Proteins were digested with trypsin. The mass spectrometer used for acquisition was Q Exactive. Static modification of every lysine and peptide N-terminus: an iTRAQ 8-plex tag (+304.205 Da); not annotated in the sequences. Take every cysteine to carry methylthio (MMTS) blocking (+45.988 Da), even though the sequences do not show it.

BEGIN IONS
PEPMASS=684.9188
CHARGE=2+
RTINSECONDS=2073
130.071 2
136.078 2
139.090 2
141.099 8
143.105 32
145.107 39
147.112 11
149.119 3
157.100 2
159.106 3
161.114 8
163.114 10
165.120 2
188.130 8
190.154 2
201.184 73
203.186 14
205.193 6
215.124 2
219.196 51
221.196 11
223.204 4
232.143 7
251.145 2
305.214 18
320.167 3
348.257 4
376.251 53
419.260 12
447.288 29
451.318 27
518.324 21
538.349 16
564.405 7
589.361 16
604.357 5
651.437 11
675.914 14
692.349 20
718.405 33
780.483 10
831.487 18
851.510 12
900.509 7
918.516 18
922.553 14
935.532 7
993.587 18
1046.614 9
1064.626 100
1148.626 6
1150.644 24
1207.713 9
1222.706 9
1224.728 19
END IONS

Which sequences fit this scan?
AAAAEISK [almost certain]

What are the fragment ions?
- 451.32: y1 +K
- 538.35: y2 +S
- 651.44: y3 +I
- 780.48: y4 +E
- 851.51: y5 +A
- 922.55: y6 +A
- 993.59: y7 +A
- 376.25: b1 +A
- 447.29: b2 +A
- 518.32: b3 +A
- 589.36: b4 +A
- 718.41: b5 +E
- 831.49: b6 +I
- 918.52: b7 +S
- 900.51: b7-H2O
- 348.26: a1
- 675.91: precursor-H2O^2
- 305.21: tag ion